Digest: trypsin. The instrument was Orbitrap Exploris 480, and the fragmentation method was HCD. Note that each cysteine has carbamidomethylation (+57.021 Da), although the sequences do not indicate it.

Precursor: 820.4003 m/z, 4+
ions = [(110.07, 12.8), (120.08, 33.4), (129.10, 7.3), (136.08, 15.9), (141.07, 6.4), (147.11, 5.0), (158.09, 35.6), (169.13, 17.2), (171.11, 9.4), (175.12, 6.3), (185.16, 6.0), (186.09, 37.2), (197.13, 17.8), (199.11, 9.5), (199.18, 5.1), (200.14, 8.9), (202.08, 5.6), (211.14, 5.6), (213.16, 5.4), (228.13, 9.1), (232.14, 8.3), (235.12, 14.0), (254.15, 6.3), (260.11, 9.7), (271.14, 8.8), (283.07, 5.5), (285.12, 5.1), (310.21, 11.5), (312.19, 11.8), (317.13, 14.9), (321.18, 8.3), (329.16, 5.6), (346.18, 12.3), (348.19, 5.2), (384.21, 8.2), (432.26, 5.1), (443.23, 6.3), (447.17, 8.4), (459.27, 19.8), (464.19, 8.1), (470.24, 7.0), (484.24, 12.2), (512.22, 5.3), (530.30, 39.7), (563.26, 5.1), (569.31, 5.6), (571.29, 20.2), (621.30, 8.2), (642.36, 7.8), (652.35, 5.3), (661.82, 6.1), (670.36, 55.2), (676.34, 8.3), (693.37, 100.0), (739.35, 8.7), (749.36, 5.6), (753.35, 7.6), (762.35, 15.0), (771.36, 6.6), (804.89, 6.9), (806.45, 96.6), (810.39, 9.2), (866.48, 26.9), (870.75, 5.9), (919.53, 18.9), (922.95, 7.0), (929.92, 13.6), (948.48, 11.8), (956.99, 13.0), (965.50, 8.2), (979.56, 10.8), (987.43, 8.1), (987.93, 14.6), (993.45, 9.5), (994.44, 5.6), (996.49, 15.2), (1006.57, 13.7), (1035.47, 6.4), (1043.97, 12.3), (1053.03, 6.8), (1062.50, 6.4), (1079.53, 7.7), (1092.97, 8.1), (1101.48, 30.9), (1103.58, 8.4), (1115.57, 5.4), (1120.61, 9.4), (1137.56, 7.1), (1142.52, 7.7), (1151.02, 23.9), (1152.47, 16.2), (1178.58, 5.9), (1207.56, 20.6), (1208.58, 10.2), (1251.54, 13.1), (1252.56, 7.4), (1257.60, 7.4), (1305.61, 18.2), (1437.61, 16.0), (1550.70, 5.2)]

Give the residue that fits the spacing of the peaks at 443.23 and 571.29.
Taking the difference yields 128.06, in agreement with glutamine (Q), residue mass 128.06.

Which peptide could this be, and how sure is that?
TPLMQVPVLVDLNGNHLWVNCEQHYSSK - 0.90

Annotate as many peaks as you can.
110.07 imm H, 129.10 y1-H2O+, 136.08 imm Y, 147.11 y1+, 171.11 a2+, 199.11 b2+, 310.21 int(PVL), 312.19 b3+, 321.18 y3+, 443.23 b4+, 470.24 int(PLMQ), 484.24 y4+, 563.26 y13+++, 569.31 int(PLMQV), 571.29 b5+, 621.30 y5+, 642.36 a6+, 652.35 b6-H2O+, 670.36 b6+, 749.36 y6+, 866.48 b8+, 929.92 y15++, 979.56 b9+, 1152.47 y9+, 1251.54 y10+, 1437.61 y11+, 1550.70 y12+

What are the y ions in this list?
y1, y3, y4, y5, y6, y9, y10, y11, y12, y13 and y15.

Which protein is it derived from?
Basic 7S globulin 2 (Q8RVH5, Glycine max), residues 62 to 89.